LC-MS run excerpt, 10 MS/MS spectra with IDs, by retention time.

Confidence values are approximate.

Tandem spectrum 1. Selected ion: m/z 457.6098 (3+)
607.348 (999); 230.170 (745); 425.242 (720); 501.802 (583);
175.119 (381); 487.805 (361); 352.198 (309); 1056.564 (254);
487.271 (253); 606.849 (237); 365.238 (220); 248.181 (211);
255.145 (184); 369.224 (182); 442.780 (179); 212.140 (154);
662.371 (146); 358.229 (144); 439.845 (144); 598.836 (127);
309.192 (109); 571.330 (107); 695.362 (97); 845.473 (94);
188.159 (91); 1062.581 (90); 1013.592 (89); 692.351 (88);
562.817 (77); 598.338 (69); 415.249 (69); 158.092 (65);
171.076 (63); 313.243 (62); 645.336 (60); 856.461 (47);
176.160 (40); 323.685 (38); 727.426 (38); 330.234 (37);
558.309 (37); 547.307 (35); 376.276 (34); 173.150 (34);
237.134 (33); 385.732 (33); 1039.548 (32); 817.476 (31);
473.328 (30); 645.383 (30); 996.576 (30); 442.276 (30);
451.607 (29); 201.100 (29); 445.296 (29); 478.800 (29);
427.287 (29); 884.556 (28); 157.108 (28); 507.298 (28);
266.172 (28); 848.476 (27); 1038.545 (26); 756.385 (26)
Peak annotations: 157.108 y1-H2O, 158.092 y1-NH3, 175.119 y1, 230.170 tag ion, 255.145 y2-NH3, 330.234 a1, 352.198 y3-NH3, 358.229 b1, 369.224 y3, 442.780 y6^2+, 451.607 precursor-H2O^3+, 487.271 b2, 501.802 b5^2+, 507.298 y7^2+, 558.309 b3, 645.336 b4, 884.556 y6, 996.576 y7-NH3, 1013.592 y7
Likeliest peptide: (tmt)-QEASK(tmt)PPR
Match confidence: very high, 99%
Also possible: nothing close
Elemental formula: C54[13C]8H105N15[15N]2O17; Theoretical neutral mass: 1369.8083 Da; Mass error: -0.6 ppm; Protein: Mitotic interactor and substrate of PLK1 (MISP, Q8IVT2); Protein's organism: Homo sapiens; Residues the ladder does not order: none

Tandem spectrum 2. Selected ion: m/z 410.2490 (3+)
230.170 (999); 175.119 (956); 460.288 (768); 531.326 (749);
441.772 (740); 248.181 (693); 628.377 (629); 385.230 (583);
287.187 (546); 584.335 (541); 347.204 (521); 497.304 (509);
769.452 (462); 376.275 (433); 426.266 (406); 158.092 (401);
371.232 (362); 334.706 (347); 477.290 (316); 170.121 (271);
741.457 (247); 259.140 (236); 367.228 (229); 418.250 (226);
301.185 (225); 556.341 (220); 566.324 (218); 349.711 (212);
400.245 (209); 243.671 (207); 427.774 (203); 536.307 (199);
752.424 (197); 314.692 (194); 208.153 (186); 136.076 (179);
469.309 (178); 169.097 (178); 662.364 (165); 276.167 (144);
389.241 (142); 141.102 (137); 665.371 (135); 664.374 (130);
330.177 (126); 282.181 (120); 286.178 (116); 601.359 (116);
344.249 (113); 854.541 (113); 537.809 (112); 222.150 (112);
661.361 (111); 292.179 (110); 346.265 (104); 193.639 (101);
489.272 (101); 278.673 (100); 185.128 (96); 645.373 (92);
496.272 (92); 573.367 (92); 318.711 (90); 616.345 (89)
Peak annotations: 141.102 internal PA-CO, 158.092 y1-NH3, 169.097 internal PA, 175.119 y1, 185.128 internal AL, 193.639 b1^2+, 222.150 b2^2+, 230.170 tag ion, 259.140 y2-NH3, 276.167 y2, 282.181 internal PAL, 286.178 internal LAT, 292.179 b4-H2O^2+, 301.185 b4^2+, 314.692 y6^2+, 330.177 y3-NH3, 347.204 y3, 349.711 b5^2+, 385.230 b6^2+, 426.266 b2-NH3, 441.772 b7^2+, 460.288 y4, 477.290 b8^2+, 497.304 b3-NH3, 531.326 y5, 573.367 a4, 584.335 b4-NH3, 601.359 b4, 628.377 y6, 741.457 a6, 752.424 b6-NH3, 769.452 b6
Likeliest peptide: (tmt)-RGASPALATR
Match confidence: very high, 99%
Also possible: nothing close
Elemental formula: C49[13C]4H94N17[15N]O15; Theoretical neutral mass: 1227.7251 Da; Mass error: +0.1 ppm; Protein: Maestro heat-like repeat-containing protein family member 1 (MROH1, Q8NDA8); Protein's organism: Homo sapiens; Residues the ladder does not order: A3-S4

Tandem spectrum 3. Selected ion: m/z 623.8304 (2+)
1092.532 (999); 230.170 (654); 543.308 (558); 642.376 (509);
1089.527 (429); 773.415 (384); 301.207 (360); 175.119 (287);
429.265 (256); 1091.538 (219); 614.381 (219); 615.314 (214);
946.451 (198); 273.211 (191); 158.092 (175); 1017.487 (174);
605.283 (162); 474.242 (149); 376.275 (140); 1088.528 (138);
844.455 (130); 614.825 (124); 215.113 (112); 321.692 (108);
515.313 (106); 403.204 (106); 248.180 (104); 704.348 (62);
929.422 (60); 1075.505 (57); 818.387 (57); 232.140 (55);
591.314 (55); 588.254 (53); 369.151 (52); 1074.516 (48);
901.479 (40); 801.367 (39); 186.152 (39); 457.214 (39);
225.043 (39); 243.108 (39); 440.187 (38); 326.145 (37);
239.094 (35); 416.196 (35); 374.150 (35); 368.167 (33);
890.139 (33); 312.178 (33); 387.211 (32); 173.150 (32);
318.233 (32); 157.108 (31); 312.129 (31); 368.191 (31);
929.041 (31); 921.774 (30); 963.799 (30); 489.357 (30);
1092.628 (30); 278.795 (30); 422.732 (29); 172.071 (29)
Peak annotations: 157.108 y1-H2O, 158.092 y1-NH3, 172.071 internal GN, 175.119 y1, 215.113 y2-NH3, 230.170 tag ion, 232.140 y2, 243.108 internal QN, 273.211 a1, 301.207 b1, 374.150 internal MAGN, 403.204 y4, 416.196 internal NVMA, 429.265 b2, 457.214 y5-NH3, 474.242 y5, 515.313 a3, 543.308 b3, 588.254 y6-NH3, 605.283 y6, 614.381 a4, 614.825 precursor-H2O^2+, 615.314 precursor-NH3^2+, 642.376 b4, 704.348 y7, 773.415 b5, 801.367 y8-NH3, 818.387 y8, 844.455 b6, 901.479 b7, 929.422 y9-NH3, 946.451 y9
Likeliest peptide: (tmt)-AQNVMAGNGR
Match confidence: very high, 99%
Also possible: nothing close
Elemental formula: C47[13C]4H88N17[15N]O16S; Theoretical neutral mass: 1245.6451 Da; Mass error: +0.9 ppm; Protein: Interferon-induced GTP-binding protein Mx2 (MX2, P20592); Protein's organism: Homo sapiens; Residues the ladder does not order: none

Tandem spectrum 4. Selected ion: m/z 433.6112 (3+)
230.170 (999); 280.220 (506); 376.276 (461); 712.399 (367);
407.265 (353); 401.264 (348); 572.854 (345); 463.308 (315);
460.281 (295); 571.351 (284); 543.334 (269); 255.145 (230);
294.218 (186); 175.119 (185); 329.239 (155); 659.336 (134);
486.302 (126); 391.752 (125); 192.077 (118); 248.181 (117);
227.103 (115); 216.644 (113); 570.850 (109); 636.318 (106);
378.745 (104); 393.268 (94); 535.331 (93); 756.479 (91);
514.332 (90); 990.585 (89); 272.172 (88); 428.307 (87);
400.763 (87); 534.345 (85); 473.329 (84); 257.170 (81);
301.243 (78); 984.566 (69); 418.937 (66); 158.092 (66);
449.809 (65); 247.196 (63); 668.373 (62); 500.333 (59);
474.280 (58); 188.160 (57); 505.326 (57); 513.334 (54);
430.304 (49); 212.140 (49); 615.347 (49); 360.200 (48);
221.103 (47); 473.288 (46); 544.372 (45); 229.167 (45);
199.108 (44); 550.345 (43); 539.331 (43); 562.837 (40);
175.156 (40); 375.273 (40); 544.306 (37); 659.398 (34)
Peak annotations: 158.092 y1-NH3, 175.119 y1, 230.170 tag ion, 255.145 y2-NH3, 272.172 y2, 294.218 b1^2+, 407.265 b3^2+, 486.302 y4, 505.326 b5-H2O^2+, 514.332 b5^2+, 615.347 y5, 712.399 y6
Likeliest peptide: (tmt)-K(tmt)PEITPR
Match confidence: very high, 98%
Also possible: nothing close
Elemental formula: C53[13C]8H105N13[15N]2O15; Theoretical neutral mass: 1297.8124 Da; Mass error: -0.5 ppm; Protein: SH3 domain-containing protein 19 (SH3D19, Q5HYK7); Protein's organism: Homo sapiens; Residues the ladder does not order: I4-T5

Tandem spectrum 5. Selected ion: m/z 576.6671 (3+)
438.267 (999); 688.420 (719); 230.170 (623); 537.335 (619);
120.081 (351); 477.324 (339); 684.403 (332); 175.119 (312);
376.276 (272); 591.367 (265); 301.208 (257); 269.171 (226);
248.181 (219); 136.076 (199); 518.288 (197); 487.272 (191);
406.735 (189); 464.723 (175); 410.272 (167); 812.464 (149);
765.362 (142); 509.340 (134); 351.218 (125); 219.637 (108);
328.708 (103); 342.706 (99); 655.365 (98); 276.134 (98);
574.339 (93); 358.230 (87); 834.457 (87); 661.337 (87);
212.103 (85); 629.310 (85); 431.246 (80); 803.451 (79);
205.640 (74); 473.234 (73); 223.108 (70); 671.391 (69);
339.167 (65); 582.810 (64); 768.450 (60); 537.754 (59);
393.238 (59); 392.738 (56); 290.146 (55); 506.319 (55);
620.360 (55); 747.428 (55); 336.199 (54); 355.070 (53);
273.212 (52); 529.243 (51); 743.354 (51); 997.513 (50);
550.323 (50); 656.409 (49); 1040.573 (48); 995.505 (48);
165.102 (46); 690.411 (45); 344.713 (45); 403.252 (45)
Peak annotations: 120.081 F immonium, 212.103 internal PN, 219.637 b2^2+, 230.170 tag ion, 269.171 b3^2+, 273.212 a1, 276.134 internal FQ, 301.208 b1, 336.199 y4-NH3^2+, 342.706 b4^2+, 344.713 y4^2+, 376.276 y1, 406.735 b5^2+, 410.272 a2, 438.267 b2, 477.324 y2, 509.340 a3, 537.335 b3, 574.339 y3-NH3, 591.367 y3, 656.409 a4, 671.391 y4-NH3, 684.403 b4, 688.420 y4, 803.451 y5, 812.464 b5, 1040.573 b7
Likeliest peptide: (tmt)-AHVFQIDPNTK(tmt)
Match confidence: very high, 99%
Also possible: nothing close
Elemental formula: C73[13C]8H128N18[15N]2O21; Theoretical neutral mass: 1726.9772 Da; Mass error: +1.3 ppm; Residues the ladder does not order: none

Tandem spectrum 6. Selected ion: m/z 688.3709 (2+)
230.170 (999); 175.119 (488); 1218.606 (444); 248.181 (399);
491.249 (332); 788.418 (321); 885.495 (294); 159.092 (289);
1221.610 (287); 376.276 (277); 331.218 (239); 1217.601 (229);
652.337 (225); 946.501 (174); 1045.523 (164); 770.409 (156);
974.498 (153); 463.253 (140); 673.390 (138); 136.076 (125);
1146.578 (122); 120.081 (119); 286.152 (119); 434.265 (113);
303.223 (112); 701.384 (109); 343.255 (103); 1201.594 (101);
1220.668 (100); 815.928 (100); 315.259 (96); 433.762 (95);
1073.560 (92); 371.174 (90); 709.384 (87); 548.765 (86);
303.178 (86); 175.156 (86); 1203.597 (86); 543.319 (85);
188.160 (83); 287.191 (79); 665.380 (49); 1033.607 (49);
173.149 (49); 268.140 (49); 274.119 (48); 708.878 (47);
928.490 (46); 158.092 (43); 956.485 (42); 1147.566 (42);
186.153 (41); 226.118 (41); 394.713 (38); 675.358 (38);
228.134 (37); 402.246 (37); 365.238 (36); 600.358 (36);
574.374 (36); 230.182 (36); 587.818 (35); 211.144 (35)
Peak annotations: 158.092 y1-NH3, 159.092 W immonium, 175.119 y1, 230.170 tag ion, 286.152 y2-NH3, 303.178 y2, 303.223 a1, 331.218 b1, 371.174 internal C(cam)PL, 402.246 y3, 463.253 a2, 491.249 b2, 673.390 a4, 675.358 y5, 701.384 b4, 770.409 b5-H2O, 788.418 b5, 885.495 y7, 946.501 a6, 956.485 b6-H2O, 974.498 b6, 1045.523 y8, 1073.560 b7
Likeliest peptide: (tmt)-TC(cam)PLSWVQR
Match confidence: very high, 99%
Also possible: nothing close
Elemental formula: C58[13C]4H99N16[15N]O16S; Theoretical neutral mass: 1374.7281 Da; Mass error: -0.6 ppm; Protein: Disco-interacting protein 2 homolog B (DIP2B, Q9P265); Protein's organism: Homo sapiens; Residues the ladder does not order: P3-L4

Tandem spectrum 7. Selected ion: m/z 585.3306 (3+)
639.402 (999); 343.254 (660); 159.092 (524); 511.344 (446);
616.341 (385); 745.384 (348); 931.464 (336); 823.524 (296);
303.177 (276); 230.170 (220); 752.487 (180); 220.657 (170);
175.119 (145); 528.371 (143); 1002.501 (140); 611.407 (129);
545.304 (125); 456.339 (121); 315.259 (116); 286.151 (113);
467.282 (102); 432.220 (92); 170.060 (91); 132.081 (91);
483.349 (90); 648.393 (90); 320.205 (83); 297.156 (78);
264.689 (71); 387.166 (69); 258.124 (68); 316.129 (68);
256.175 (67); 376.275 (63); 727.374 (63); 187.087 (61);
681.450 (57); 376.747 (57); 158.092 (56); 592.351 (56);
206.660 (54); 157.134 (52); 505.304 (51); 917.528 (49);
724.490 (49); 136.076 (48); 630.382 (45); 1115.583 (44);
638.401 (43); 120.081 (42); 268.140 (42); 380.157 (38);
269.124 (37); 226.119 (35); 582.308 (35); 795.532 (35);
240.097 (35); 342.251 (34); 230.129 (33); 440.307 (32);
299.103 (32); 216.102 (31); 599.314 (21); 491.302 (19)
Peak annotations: 158.092 y1-NH3, 159.092 W immonium, 175.119 y1, 230.129 internal AW-CO, 230.170 tag ion, 258.124 internal AW, 286.151 y2-NH3, 297.156 internal PAQ, 303.177 y2, 315.259 a1, 316.129 internal WE, 343.254 b1, 387.166 internal AWE, 432.220 y3, 440.307 b2, 483.349 a3, 511.344 b3, 545.304 y4, 599.314 y5-NH3, 611.407 a4, 616.341 y5, 639.402 b4, 724.490 a5, 727.374 y6-H2O, 745.384 y6, 752.487 b5, 795.532 a6, 823.524 b6, 931.464 y7, 1002.501 y8, 1115.583 y9
Likeliest peptide: (tmt)-LPAQLAWEALEQR
Match confidence: very high, 99%
Also possible: nothing close
Elemental formula: C77[13C]4H129N20[15N]O22; Theoretical neutral mass: 1752.9726 Da; Mass error: -1.5 ppm; Protein: Protein unc-13 homolog D (UNC13D, Q70J99); Protein's organism: Homo sapiens; Residues the ladder does not order: none

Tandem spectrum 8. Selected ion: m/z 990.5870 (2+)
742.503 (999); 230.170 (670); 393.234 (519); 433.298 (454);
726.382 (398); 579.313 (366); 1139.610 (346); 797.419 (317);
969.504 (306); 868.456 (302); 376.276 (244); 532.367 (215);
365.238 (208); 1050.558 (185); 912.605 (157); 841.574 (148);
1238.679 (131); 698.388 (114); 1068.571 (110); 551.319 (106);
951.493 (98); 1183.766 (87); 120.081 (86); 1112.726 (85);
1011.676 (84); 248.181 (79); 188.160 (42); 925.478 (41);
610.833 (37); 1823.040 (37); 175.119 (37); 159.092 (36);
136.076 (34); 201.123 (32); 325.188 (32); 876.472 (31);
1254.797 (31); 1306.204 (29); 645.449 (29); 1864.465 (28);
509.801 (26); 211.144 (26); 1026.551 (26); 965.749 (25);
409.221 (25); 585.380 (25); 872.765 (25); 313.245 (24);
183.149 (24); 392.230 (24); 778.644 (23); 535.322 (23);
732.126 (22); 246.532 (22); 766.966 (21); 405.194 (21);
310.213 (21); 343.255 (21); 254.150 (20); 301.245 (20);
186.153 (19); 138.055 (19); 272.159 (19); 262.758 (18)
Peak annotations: 120.081 F immonium, 136.076 Y immonium, 159.092 W immonium, 183.149 internal PL-CO, 201.123 internal TV, 211.144 internal PL, 230.170 tag ion, 254.150 internal ATV-H2O, 272.159 internal ATV, 310.213 internal VPL, 365.238 a1, 376.276 y1, 393.234 b1, 405.194 internal WFA, 433.298 y2, 532.367 y3, 551.319 a2, 579.313 b2, 645.449 y4, 698.388 a3, 726.382 b3, 742.503 y5, 797.419 b4, 841.574 y6, 868.456 b5, 912.605 y7, 951.493 b6-H2O, 969.504 b6, 1011.676 y8, 1050.558 b7-H2O, 1068.571 b7, 1112.726 y9, 1139.610 b8, 1183.766 y10, 1238.679 b9, 1254.797 y11
Likeliest peptide: (tmt)-YWFAATVAVPLVGK(tmt)
Match confidence: very high, 99%
Also possible: nothing close
Elemental formula: C92[13C]8H152N18[15N]2O21; Theoretical neutral mass: 1979.1650 Da; Mass error: -2.8 ppm; Protein: Derlin-1 (DERL1, Q9BUN8); Protein's organism: Homo sapiens; Residues the ladder does not order: none

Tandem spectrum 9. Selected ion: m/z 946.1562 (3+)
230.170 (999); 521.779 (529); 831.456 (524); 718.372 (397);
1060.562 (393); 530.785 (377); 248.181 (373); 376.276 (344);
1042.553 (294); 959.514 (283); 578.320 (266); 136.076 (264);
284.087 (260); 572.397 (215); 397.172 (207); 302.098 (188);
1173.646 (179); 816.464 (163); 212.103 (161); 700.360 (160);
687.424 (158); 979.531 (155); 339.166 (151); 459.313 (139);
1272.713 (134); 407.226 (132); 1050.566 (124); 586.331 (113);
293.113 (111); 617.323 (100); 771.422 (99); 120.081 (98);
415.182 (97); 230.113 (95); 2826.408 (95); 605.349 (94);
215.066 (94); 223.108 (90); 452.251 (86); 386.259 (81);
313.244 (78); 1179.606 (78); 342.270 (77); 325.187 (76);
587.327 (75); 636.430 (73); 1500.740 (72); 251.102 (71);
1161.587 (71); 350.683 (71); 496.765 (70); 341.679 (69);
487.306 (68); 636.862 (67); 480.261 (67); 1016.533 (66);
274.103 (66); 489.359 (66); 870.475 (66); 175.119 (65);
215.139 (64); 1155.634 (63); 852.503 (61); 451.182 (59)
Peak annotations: 136.076 Y immonium, 230.170 tag ion, 376.276 y1, 451.182 internal ASYE, 459.313 y2-CH4SO, 572.397 y3-CH4SO, 617.323 b3, 687.424 y4-CH4SO, 700.360 b4-H2O, 718.372 b4, 816.464 y5-CH4SO, 831.456 b5, 959.514 b6, 979.531 y6-CH4SO, 1042.553 b7-H2O, 1050.566 y7-CH4SO, 1060.562 b7, 1155.634 b8-H2O, 1173.646 b8, 1179.606 y8-CH4SO, 1272.713 b9, 1500.740 y11-CH4SO
Likeliest peptide: (tmt)-WNSTLQTLVASYEAYEDLM(ox)K(tmt)
Match confidence: high, 90%
Also possible: nothing close
Elemental formula: C122[13C]8H200N26[15N]2O40S; Theoretical neutral mass: 2835.4406 Da; Mass error: +2.2 ppm; Protein: Tyrosine-protein phosphatase non-receptor type 23 (PTPN23, Q9H3S7); Protein's organism: Homo sapiens; Residues the ladder does not order: W1-S3, A10-M19

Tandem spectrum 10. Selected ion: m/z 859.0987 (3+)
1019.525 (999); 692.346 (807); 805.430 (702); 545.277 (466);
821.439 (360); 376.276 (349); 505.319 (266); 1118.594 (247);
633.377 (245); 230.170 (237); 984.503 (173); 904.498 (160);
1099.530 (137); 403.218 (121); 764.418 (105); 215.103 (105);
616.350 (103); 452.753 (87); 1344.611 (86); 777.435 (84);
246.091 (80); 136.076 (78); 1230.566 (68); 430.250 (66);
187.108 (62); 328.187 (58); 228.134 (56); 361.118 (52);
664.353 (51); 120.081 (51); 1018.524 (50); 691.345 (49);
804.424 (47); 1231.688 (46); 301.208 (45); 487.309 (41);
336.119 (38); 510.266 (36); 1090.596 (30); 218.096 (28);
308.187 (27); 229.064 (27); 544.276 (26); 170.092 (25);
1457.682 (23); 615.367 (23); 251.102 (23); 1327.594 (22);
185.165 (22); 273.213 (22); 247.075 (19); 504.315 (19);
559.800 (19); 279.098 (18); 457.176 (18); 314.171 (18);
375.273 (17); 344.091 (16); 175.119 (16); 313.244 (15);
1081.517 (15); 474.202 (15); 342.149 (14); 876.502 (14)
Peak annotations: 120.081 F immonium, 136.076 Y immonium, 187.108 internal VD-CO, 215.103 internal VD, 218.096 internal NM-CO, 228.134 internal IN, 230.170 tag ion, 246.091 internal NM, 247.075 internal MD, 251.102 internal DY-CO, 273.213 a1, 279.098 internal DY, 301.208 b1, 308.187 y3-H2O^2+, 314.171 internal VDV, 328.187 internal IVD, 336.119 internal DYG, 361.118 internal NMD, 376.276 y1, 430.250 b2, 474.202 internal INMD, 487.309 y2-H2O, 505.319 y2, 545.277 b3, 615.367 y3-H2O, 616.350 y3-NH3, 633.377 y3, 664.353 a4, 692.346 b4, 764.418 y4, 777.435 a5, 805.430 b5, 821.439 y5, 876.502 a6, 904.498 b6, 984.503 y6, 1019.525 b7, 1081.517 y7-H2O, 1090.596 a8, 1099.530 y7, 1118.594 b8, 1230.566 y8, 1231.688 b9, 1327.594 y9-NH3, 1344.611 y9
Likeliest peptide: (tmt)-AEDFIVDVINMDYGMQEK(tmt)
Match confidence: very high, 99%
Also possible: nothing close
Elemental formula: C108[13C]8H181N23[15N]2O36S2; Theoretical neutral mass: 2574.2752 Da; Mass error: -0.3 ppm; Protein: Deoxynucleoside triphosphate triphosphohydrolase SAMHD1 (SAMHD1, Q9Y3Z3); Protein's organism: Homo sapiens; Residues the ladder does not order: none

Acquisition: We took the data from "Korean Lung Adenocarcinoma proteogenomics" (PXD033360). The origin of the sample is Homo sapiens. Digested with trypsin. The measurements used Q Exactive as the mass spectrometer and HCD for fragmentation.